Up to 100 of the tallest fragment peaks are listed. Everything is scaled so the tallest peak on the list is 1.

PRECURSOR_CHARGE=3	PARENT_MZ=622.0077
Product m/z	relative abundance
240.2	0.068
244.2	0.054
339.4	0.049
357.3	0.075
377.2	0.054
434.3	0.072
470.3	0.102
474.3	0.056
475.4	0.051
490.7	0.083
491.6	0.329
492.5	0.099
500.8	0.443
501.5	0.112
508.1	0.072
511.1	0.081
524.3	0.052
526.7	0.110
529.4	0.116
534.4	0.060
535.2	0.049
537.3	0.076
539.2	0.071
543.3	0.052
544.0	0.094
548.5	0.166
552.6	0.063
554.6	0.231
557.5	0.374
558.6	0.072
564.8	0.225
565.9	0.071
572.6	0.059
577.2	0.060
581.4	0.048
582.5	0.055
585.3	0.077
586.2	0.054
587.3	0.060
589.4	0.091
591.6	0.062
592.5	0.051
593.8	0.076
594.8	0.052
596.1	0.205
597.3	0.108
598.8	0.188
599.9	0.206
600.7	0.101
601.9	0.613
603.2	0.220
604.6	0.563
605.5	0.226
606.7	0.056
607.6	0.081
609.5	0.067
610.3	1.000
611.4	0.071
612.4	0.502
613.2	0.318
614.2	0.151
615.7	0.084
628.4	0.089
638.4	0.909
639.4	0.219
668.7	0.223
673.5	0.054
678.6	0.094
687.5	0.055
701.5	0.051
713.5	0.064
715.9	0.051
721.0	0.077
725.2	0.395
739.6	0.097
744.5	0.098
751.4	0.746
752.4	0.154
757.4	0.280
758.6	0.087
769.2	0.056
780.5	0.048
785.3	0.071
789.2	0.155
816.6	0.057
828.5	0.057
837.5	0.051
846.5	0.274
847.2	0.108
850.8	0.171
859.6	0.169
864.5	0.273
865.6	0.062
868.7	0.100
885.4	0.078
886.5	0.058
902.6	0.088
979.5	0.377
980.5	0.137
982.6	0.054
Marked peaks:
| m/z | ion |
|---|---|
| 377.2 | y3 |
| 500.8 | b9++ |
| 529.4 | b5 |
| 548.5 | b10-H2O++ |
| 554.6 | y9++ |
| 557.5 | b10++ |
| 628.4 | b6 |
| 638.4 | y5 |
| 639.4 | y5 isotope |
| 668.7 | y11++ |
| 678.6 | b12-H2O++ |
| 687.5 | b12++ |
| 725.2 | y12++ |
| 744.5 | b13++ |
| 751.4 | y6 |
| 752.4 | y6 isotope |
| 757.4 | b7 |
| 758.6 | b7 isotope |
| 789.2 | y13++ |
| 846.5 | y14++ or y7-H2O |
| 859.6 | b15++ |
| 864.5 | y7 |
| 865.6 | y7 isotope |
| 885.4 | b8 |
| 979.5 | y8 |
| 980.5 | y8 isotope |
Candidates, best first:
* ATDKIVEKDLIFNTEK - 99%
Modifications: none | Molecular formula: C83H138N20O28 | Precursor mass error: +1.2 ppm | Share of listed intensity explained: 41% | Bond coverage: 12 of 15 | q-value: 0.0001

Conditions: Species in the dataset: Bathymodiolus thermophilus and Bathymodiolus azoricus. The sample: material: gill tissue. Peptides were generated by digestion with trypsin. Fragment masses are of low resolution, good to about 0.5 m/z.